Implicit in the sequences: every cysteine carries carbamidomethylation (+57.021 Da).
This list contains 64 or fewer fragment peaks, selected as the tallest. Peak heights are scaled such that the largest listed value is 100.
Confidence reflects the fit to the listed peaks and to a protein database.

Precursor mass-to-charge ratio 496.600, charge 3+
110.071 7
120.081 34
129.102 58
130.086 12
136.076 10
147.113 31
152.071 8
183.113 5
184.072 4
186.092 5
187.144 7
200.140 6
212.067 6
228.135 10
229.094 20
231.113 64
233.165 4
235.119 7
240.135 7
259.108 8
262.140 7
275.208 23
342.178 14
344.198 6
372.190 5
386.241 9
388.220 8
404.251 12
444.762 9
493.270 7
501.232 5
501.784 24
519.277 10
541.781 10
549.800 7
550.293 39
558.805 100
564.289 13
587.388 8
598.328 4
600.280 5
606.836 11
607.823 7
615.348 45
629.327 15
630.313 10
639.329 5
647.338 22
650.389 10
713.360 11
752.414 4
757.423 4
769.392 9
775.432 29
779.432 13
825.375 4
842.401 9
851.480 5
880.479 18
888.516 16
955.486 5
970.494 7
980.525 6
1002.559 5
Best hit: (-18.01)-EFINNLKQDEKK (secure, 99%)
Modified residues: cyclisation to pyroglutamate on the N-terminus
Neutral mass: 1486.778 Da
Residues the ladder does not order: E1-F2
Ion assignments:
mz,ion
147.113,y(1)
275.208,y(2)
404.251,y(3)
519.277,y(4)
647.338,y(5)
775.432,y(6)
388.220,y(6)^2
888.516,y(7)
444.762,y(7)^2
1002.559,y(8)
501.784,y(8)^2
558.805,y(9)^2
615.348,y(10)^2
259.108,b(2)
372.190,b(3)
600.280,b(5)
713.360,b(6)
129.102,y(1)-18
130.086,y(1)-17
386.241,y(3)-18
629.327,y(5)-18
630.313,y(5)-17
757.423,y(6)-18
493.270,y(8)-17^2
549.800,y(9)-18^2
550.293,y(9)-17^2
606.836,y(10)-17^2
231.113,a(2)
344.198,a(3)
200.140,int IN-28
228.135,int IN
229.094,int NN
342.178,int INN
501.232,int KQDE
120.081,Imm-F

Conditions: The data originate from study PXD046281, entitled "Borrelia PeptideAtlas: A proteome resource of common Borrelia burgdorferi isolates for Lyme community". The sample was sourced from Borreliella burgdorferi. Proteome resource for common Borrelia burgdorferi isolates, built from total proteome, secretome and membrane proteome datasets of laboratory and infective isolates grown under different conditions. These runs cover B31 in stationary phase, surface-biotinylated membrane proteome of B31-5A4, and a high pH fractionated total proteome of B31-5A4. Sample conditions: run type: fraction series; strain: B31-5A4; extract: total proteome, high pH reversed-phase fractionation; fraction: fraction 3.